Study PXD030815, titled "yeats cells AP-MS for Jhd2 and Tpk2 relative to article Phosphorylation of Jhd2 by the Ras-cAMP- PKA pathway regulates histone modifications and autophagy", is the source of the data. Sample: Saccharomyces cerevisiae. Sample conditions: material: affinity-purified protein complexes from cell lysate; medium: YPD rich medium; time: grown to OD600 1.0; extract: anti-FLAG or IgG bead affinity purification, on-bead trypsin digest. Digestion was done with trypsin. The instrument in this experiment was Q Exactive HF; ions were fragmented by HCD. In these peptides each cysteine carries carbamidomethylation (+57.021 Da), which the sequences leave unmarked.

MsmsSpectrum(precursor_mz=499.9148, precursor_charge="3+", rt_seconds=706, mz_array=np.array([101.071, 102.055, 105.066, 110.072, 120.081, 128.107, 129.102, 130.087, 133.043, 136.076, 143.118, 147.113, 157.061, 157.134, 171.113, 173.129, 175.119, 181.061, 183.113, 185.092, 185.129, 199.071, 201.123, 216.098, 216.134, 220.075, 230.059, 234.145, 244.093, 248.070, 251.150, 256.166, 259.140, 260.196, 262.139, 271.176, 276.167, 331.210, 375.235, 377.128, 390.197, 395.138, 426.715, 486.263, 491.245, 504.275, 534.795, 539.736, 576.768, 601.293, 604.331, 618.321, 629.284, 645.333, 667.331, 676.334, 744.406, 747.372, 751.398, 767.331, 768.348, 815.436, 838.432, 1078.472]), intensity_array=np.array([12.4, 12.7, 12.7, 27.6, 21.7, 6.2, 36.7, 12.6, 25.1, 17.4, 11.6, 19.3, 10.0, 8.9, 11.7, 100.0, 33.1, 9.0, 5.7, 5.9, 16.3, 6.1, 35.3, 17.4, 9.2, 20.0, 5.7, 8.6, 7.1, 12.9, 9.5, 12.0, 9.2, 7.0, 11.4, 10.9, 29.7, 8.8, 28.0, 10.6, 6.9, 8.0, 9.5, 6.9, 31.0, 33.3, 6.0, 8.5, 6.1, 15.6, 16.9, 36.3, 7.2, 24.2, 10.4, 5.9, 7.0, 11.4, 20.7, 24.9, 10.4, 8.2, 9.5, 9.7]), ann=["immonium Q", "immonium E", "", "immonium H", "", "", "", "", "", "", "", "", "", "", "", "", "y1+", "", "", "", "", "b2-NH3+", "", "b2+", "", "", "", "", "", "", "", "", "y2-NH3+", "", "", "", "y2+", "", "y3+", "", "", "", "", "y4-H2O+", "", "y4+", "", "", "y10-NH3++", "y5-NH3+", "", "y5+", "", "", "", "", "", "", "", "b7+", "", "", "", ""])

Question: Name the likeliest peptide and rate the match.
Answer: SQIHEDGLNEVTR 99%

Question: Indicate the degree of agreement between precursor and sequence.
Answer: The theoretical value, m/z 499.9146, yields a relative error of +0.4 ppm.

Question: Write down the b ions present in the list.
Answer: b2 and b7.